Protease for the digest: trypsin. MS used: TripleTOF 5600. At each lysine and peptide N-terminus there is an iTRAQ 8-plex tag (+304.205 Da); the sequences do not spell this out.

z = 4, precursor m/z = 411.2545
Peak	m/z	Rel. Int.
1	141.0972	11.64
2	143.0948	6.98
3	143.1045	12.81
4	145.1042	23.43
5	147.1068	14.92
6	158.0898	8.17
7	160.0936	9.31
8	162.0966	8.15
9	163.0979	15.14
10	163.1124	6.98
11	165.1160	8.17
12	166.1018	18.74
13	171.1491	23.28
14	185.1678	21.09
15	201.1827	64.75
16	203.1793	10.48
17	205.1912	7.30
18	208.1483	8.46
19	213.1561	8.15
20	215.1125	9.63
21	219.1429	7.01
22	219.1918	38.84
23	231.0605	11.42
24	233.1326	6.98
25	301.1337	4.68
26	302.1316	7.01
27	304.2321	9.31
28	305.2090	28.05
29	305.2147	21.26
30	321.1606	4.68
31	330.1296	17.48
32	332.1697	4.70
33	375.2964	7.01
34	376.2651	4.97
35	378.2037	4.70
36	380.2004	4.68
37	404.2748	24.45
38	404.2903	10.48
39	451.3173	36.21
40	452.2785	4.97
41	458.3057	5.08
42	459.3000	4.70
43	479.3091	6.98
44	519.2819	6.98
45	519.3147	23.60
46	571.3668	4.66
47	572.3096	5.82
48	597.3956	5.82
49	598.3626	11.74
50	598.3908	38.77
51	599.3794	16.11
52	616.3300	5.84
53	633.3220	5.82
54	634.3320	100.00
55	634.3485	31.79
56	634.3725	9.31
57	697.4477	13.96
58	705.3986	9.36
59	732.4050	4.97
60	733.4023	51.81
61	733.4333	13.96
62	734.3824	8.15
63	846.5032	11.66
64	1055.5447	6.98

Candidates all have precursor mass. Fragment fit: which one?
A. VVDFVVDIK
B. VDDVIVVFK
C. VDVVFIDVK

B, i.e. VDDVIVVFK. Matched b and y fragment ions: 2 for A, 8 for B and 3 for C.

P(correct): 99%
Fragment annotation: 451.3173 [y(1)], 598.3908 [y(2)], 697.4477 [y(3)], 404.2748 [b(1)], 519.3147 [b(2)], 634.3320 [b(3)], 733.4023 [b(4)], 846.5032 [b(5)], 616.3300 [b(3)-H2O], 330.1296 [internal DDV], 305.2147 [tag ion]